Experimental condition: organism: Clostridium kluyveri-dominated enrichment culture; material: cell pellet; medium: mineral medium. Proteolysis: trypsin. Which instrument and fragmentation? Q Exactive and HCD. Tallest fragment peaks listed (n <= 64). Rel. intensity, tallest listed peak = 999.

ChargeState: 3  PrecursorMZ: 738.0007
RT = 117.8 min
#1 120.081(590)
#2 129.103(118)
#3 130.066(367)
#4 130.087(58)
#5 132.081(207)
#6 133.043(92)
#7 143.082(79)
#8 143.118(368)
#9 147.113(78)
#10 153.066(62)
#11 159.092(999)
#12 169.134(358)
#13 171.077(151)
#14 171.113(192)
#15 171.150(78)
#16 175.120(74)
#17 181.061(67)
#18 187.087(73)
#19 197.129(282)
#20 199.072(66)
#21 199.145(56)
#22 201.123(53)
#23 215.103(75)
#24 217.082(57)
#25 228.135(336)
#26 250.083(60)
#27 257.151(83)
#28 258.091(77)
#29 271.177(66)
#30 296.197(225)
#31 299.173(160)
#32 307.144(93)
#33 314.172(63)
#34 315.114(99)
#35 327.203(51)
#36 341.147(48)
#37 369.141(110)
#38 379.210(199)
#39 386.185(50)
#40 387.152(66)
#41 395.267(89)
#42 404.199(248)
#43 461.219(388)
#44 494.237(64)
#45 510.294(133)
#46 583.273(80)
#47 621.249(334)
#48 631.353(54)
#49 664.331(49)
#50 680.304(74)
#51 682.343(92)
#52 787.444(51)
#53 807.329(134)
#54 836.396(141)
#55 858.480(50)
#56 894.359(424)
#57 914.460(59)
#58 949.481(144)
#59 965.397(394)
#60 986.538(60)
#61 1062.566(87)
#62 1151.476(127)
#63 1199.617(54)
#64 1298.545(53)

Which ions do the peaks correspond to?
120.081: F immonium, 129.103: y1-H2O, 130.087: y1-NH3, 133.043: C(cam) immonium, 147.113: y1, 159.092: W immonium, 169.134: int(PV-CO), 171.150: int(VV-CO), 197.129: int(PV), 199.072: b2-H2O, 199.145: int(VV), 215.103: int(VD), 217.082: b2, 258.091: int(PC[Carbamidomethyl]), 296.197: int(PVV), 307.144: y2, 314.172: int(VVD), 315.114: int(C[Carbamidomethyl]GP), 386.185: y3-H2O, 387.152: b4-H2O, 395.267: int(PVVV), 404.199: y3, 461.219: y4, 510.294: int(PVVVD), 583.273: b6-H2O, 621.249: y5, 682.343: b7-H2O, 807.329: y6, 894.359: y7, 965.397: y8, 1151.476: y9, 1298.545: y10

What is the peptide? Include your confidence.
1. ESSTPVVVDFWASWC[Carbamidomethyl]GPC[Carbamidomethyl]K (almost certain, 99%)

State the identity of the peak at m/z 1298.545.
Identity of m/z 1298.545: y10 - the last 10 residues (FWASWCGPCK), charge 1+.

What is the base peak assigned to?
The peak at m/z 159.092 is assigned to W immonium, which represents the immonium ion of tryptophan.

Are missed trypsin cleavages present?
Count: 0.